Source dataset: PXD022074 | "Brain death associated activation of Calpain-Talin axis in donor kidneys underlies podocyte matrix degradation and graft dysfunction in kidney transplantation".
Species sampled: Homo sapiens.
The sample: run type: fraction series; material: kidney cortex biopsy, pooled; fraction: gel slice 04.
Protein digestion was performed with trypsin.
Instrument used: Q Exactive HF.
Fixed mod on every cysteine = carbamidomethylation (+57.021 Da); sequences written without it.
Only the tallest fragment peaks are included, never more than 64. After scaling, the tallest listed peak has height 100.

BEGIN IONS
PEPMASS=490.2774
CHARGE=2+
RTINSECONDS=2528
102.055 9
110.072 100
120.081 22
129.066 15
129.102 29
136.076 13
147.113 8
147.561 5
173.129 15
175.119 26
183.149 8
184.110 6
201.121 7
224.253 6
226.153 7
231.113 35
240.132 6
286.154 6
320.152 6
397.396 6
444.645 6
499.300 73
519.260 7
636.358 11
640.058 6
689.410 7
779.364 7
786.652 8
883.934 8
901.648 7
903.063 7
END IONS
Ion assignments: none made
Best candidate: no peptide assigned
Precursor neutral mass: 978.540 Da